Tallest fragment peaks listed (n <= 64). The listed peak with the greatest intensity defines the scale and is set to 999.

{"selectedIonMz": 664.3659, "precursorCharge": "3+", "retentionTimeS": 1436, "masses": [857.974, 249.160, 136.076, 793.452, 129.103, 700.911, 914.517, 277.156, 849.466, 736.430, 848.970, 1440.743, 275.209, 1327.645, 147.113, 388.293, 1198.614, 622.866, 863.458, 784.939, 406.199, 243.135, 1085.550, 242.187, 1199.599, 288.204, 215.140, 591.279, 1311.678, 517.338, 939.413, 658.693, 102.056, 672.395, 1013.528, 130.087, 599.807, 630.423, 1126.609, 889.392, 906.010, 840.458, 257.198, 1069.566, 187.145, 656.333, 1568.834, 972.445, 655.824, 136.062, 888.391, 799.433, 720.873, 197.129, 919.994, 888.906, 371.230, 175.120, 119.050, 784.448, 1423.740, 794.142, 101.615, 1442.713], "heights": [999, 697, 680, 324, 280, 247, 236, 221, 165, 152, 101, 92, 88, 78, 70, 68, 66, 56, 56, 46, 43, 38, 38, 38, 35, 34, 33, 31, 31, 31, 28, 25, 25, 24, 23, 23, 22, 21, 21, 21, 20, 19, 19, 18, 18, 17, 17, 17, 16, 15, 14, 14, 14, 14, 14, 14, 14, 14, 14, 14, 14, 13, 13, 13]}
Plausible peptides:
1. YLENAGVSREEILELKK	high, 99%
Molecular formula: C88H147N23O29 | Backbone bonds with an ion: 12 of 16 | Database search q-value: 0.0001 | Neutral mass: 1990.076 Da | Order not fixed by the main ion series: S8-I12
Explained peaks:
147.113,y1
275.209,y2
388.293,y3
517.338,y4
630.423,y5
622.866,y10++
672.395,y11++
700.911,y12++
736.430,y13++
793.452,y14++
857.974,y15++
914.517,y16++
277.156,b2
406.199,b3
591.279,b5
129.103,y1-H2O
130.087,y1-NH3
257.198,y2-H2O
784.448,y14-H2O++
784.939,y14-NH3++
848.970,y15-H2O++
849.466,y15-NH3++
906.010,y16-NH3++
249.160,a2
658.693,prec-NH3+++
215.140,LE-CO internal
242.187,LK internal
243.135,LE internal
371.230,ELK internal
102.056,imm(E)
136.076,imm(Y)

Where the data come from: The study's record names Nitratidesulfovibrio vulgaris str. Hildenborough and Methanococcus maripaludis S2. Enzyme used for proteolysis: trypsin. Run on Orbitrap Exploris 480, fragmented with HCD.